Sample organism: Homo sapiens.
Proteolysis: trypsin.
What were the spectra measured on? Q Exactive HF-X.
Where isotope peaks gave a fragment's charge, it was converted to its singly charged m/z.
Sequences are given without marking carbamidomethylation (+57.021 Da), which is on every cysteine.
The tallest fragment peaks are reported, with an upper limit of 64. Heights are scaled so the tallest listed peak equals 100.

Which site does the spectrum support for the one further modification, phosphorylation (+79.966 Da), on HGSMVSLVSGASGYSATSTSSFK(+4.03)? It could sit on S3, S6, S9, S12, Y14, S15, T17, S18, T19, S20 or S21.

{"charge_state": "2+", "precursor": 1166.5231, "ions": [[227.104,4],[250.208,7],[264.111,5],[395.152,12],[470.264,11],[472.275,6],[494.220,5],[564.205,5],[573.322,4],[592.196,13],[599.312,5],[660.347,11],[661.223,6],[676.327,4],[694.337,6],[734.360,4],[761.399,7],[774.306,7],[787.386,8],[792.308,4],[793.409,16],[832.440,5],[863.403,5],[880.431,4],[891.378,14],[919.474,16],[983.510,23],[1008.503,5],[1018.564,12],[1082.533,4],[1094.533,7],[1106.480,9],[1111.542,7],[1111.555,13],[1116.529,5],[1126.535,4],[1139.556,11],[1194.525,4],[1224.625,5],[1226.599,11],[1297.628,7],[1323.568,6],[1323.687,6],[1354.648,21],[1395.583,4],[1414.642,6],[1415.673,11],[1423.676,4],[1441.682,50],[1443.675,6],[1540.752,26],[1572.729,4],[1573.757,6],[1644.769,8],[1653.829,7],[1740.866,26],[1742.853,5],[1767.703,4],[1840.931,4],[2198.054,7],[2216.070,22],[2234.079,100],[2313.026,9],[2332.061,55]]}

The modification lies on S3, hence HGS(+79.97)MVSLVSGASGYSATSTSSFK(+4.03). A fit to b(5) at 592.196 and y(18) at 1740.866 is obtained with S3 and not with S6. ion(s): y(15) at 1441.682, y(16) at 1540.752 and y(18) at 1740.866 | fits: S3 | does not fit: S9. y(15) at 1441.682, y(16) at 1540.752 and y(18) at 1740.866 can be matched with the modification on S3, but not with it on S12.

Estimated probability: 99%
Fragment annotation:
  264.111 b(3)-H3PO4
  395.152 b(4)-H3PO4
  472.275 y(4)
  494.220 b(5)-H3PO4
  564.205 a(5)
  573.322 y(5)
  592.196 b(5)
  660.347 y(6)
  661.223 b(6)-H2O
  694.337 b(7)-H3PO4
  761.399 y(7)
  774.306 b(7)-H2O
  792.308 b(7)
  793.409 b(8)-H3PO4
  832.440 y(8)
  880.431 b(9)-H3PO4
  891.378 b(8)
  919.474 y(9)
  1008.503 b(11)-H3PO4
  1082.533 y(10)
  1106.480 b(11)
  1139.556 y(11)
  1226.599 y(12)
  1297.628 y(13)
  1354.648 y(14)
  1395.583 b(14)-H2O
  1423.676 y(15)-H2O
  1441.682 y(15)
  1540.752 y(16)
  1653.829 y(17)
  1740.866 y(18)
  2332.061 precursor